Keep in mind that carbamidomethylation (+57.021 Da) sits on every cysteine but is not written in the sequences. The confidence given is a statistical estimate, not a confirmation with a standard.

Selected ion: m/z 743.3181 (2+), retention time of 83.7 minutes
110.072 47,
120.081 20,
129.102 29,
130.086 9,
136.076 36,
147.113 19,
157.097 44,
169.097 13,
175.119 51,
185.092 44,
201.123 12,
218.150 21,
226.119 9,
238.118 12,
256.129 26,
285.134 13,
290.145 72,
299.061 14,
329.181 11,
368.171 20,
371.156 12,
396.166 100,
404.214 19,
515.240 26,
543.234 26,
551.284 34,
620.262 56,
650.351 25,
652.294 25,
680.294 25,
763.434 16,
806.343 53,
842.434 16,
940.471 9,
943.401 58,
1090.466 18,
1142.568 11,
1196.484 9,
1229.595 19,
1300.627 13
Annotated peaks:
y1+ +R: 175.119
y2+ +D: 290.145
y6+: 620.262
y7+ +W: 806.343
y8+ +H: 943.401
y9+ +F: 1090.466
b3+ +[Gln->pyro-Glu]-QFH: 396.166
b4+ +F: 543.234
b5+ +H: 680.294
b10+: 1196.484
a3+: 368.171
a4+: 515.240
a5+: 652.294
int FH: 285.134
imm H: 110.072
imm F: 120.081
Sequence: [Gln->pyro-Glu]-QFHFHWGASDDR
Estimated confidence: secure, 99%
Error: -0.3 ppm; Cleavages seen: 6 of 11; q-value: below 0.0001; Protein: Carbonic anhydrase (cahz, A0A8P4KG53); Protein positions: 92-103; Measured neutral mass: 1484.622 Da; Order not fixed by the main ion series: Q1-H3, G7-D10
Probable co-eluting peptide: SPASDTYIVFGEAK (2+, m/z 742.87): y1+ 147.113, b2+ 185.092, y2+ 218.150, b3+ 256.129, y4+ 404.214, y5+ 551.284, y6+ 650.351, y7+ 763.434, y10+ 1142.568, y11+ 1229.595

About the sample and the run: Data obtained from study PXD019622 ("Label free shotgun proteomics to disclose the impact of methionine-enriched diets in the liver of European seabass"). The specimen is from Dicentrarchus labrax. The sample: material: liver; time: 85 days of feeding. The peptides result from digestion with trypsin. These spectra were measured on Q Exactive.